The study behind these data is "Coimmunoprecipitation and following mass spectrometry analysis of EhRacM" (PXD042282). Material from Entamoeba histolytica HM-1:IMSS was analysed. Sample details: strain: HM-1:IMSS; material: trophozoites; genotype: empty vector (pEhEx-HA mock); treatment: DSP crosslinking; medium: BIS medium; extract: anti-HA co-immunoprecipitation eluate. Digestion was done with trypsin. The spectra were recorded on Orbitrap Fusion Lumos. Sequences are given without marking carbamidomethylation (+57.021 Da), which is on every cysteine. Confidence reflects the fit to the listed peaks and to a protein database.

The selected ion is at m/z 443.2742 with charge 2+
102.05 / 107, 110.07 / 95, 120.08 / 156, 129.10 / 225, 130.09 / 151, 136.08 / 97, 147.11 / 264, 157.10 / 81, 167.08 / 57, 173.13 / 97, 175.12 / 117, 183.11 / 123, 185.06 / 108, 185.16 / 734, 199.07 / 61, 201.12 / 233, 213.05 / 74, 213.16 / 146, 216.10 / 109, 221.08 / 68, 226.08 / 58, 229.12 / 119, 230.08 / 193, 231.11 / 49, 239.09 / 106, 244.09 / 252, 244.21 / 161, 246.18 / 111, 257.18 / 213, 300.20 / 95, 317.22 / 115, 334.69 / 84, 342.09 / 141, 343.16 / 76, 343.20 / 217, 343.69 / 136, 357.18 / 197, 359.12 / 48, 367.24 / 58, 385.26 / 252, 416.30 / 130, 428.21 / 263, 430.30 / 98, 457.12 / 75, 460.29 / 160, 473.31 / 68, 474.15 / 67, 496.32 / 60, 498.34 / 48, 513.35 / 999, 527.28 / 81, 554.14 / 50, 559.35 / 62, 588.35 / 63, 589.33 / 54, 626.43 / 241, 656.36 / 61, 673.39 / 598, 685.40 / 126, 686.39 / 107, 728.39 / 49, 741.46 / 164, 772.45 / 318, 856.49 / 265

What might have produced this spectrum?
* IVNELAVK 99%

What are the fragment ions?
mz,ion
102.05,immonium E
129.10,y1-H2O
130.09,y1-NH3
147.11,y1
185.16,a2
213.16,b2
246.18,y2
317.22,y3
357.18,int(NEL)
428.21,int(NELA)
430.30,y4
559.35,y5
656.36,y6-NH3
673.39,y6
772.45,y7
Probable co-eluting peptide: LDNEDDLPLRK (3+), giving b2 229.12, b3 343.16, y3 416.30, y4 513.35, y5 626.43, y6 741.46, y7 856.49